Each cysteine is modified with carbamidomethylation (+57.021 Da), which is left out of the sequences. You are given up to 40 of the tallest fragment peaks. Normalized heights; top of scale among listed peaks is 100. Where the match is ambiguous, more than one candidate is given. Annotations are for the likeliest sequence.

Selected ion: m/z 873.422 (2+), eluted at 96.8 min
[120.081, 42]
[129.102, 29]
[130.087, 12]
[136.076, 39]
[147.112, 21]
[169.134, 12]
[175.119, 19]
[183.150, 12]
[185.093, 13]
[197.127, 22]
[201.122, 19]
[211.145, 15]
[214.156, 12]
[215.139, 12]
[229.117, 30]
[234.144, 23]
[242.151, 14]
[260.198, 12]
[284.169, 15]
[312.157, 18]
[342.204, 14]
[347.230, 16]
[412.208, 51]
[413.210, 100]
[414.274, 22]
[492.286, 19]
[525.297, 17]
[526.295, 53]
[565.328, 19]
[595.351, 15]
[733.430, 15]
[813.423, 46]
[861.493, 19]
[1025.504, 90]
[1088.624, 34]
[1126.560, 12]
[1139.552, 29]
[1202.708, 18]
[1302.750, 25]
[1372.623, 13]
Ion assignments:
120.08,imm(F)
175.12,y1+
214.16,a2+
242.15,b2+
312.16,b3-NH3+
813.42,y7+
1025.50,y9+
1139.55,y10+
Suggested sequence: QLSFMNPDGSFSLFR (prob. 0.90)
Modifications: none | Backbone bonds with an ion: 5 of 14 | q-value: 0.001 | Source protein: CD109 antigen (LOC413980, A0A7M7R9K9) | Protein positions: 1079-1093 | Taxon: Apis mellifera | Precursor neutral mass: 1744.829 Da
Likely also present: IDLTTLNLQQLTMLK/2 at m/z 873.00, with y1+ 147.11, b2+ 229.12, y2+ 260.20, b3+ 342.20, y4+ 492.29, y6+ 733.43, y7+ 861.49, y11+ 1302.75

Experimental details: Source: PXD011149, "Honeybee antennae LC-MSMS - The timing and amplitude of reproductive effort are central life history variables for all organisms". Species: Apis mellifera. Digest: trypsin. Instrument: Q Exactive.